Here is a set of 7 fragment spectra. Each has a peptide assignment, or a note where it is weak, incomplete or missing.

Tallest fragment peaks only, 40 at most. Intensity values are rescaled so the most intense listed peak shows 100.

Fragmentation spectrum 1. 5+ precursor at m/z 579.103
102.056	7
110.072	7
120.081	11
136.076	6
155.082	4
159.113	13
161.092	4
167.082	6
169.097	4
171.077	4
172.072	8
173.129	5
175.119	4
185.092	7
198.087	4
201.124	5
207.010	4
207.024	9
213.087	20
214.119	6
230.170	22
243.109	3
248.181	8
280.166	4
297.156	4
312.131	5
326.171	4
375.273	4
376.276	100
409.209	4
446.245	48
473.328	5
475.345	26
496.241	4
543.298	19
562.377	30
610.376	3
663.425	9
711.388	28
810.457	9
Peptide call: no reliable match

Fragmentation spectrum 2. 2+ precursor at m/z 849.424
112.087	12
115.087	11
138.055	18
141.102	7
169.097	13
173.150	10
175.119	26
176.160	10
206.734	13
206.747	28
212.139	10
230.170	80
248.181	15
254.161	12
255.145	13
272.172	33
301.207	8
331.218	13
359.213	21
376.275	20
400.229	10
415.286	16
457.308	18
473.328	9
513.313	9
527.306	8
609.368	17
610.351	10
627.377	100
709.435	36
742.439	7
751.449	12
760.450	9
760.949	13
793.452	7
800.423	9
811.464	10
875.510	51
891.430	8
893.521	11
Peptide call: [TMT6plex]-ARST[Phospho]PS[Phospho]PVLQPR (prob. 90%); else [TMT6plex]-ARS[Phospho]TPS[Phospho]PVLQPR (prob. 5%)
Too few site-determining ions to place the modification firmly.
Mods: a TMT 6/10/11-plex tag on the N-terminus, phosphorylation on T4 and phosphorylation on S6 | Share of listed intensity explained: 56% | Backbone bonds with an ion: 7 of 11
Identified fragments, taking the likeliest candidate: imm R-NH3 at 112.087, y1 at 175.119, tag ion at 230.170, y2-H2O at 254.161, y2-NH3 at 255.145, y2 at 272.172, b1 at 301.207, y3 at 400.229, b2 at 457.308, y4 at 513.313, b4-H3PO4 at 627.377, y6 at 709.435, y8-H3PO4 at 875.510, b6-H3PO4 at 891.430

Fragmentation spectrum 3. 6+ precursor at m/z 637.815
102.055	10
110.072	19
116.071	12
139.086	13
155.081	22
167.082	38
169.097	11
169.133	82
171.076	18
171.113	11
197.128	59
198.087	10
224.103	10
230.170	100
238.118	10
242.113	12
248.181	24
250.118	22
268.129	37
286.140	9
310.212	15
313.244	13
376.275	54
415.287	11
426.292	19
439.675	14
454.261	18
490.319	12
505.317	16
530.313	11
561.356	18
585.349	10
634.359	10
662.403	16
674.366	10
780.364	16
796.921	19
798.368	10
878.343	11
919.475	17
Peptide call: no reliable match

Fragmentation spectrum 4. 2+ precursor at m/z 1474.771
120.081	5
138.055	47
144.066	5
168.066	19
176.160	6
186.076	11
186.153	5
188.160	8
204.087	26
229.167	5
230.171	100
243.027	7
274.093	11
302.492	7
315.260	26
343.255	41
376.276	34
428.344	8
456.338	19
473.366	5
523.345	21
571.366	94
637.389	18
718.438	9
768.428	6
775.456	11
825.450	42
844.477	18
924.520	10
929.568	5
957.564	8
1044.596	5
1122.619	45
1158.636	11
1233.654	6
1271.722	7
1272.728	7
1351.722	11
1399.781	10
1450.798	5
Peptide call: none found

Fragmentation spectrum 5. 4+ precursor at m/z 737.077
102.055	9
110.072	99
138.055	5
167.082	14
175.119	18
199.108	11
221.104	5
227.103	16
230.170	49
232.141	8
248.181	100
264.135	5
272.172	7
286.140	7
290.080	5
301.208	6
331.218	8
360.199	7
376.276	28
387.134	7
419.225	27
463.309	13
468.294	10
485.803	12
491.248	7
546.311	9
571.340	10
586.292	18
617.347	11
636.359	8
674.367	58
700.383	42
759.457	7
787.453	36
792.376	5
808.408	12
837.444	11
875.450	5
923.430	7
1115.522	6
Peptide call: unidentified

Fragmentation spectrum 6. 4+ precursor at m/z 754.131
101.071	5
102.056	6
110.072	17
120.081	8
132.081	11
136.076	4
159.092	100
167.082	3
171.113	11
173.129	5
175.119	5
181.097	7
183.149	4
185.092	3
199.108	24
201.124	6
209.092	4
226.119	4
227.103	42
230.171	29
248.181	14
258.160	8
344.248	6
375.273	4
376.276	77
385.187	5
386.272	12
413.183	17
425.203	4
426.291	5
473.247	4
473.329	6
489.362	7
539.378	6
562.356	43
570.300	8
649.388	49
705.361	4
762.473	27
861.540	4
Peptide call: unassigned

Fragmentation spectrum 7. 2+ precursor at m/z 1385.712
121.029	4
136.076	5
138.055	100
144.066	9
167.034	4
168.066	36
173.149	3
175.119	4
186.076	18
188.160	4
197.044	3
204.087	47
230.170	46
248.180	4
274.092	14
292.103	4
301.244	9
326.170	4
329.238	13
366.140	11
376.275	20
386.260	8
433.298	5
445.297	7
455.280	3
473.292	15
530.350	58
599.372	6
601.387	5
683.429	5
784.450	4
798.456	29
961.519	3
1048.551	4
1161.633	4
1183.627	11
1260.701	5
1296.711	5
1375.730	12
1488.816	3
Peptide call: unassigned

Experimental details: The sample under study is from Homo sapiens. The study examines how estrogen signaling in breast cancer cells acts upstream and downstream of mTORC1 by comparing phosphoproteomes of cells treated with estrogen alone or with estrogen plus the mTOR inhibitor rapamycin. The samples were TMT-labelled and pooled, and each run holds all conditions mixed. The measurements were made on Q Exactive.